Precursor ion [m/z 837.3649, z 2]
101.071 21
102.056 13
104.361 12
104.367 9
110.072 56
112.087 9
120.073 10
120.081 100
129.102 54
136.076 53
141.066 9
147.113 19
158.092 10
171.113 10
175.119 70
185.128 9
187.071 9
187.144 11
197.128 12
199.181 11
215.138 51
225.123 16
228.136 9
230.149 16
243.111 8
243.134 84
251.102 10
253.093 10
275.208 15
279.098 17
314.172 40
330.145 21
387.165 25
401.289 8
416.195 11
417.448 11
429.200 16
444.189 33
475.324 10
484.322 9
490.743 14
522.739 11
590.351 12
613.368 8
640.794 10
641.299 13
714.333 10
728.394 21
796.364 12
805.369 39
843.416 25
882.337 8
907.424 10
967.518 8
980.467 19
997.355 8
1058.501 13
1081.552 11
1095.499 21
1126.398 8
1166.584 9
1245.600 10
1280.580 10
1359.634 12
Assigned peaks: [(175.119, "y1"), (401.289, "y3"), (907.424, "y7"), (522.739, "y8^2+"), (330.145, "b3"), (387.165, "b4"), (444.189, "b5"), (882.337, "b9"), (997.355, "b10"), (1126.398, "b11"), (158.092, "y1-NH3"), (484.322, "y4-CH4SO"), (613.368, "y5-CH4SO"), (728.394, "y6-CH4SO"), (843.416, "y7-CH4SO"), (490.743, "y8-CH4SO^2+"), (1095.499, "y9-CH4SO"), (1280.580, "y12-CH4SO"), (416.195, "a5"), (805.369, "precursor-CH4SO^2+"), (101.071, "immonium Q"), (102.056, "immonium E"), (110.072, "immonium H"), (112.087, "immonium R-NH3"), (120.081, "immonium F")]
Rank 1: (pyro)-QAFGGADHDDEM(ox)LLR
Match confidence: very high
Molecular formula: C70H104N20O26S
Calculated mass: 1672.7151 Da
Explained intensity: 46%
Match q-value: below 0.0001
Protein match: L-2,4-diaminobutyric acid acetyltransferase (ectA, Q7WHI7)
Position in protein: 163-177
Order taken from the database: Q1-F3, A6-D7

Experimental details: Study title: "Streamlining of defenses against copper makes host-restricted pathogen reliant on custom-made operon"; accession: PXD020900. Sample organism: Bordetella bronchiseptica. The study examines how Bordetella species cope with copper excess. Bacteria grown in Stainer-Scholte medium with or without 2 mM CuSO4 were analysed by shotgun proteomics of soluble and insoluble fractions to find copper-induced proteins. Recorded for this sample: material: cells; medium: Stainer-Scholte medium. The sample was digested using trypsin. Spectra from Q Exactive.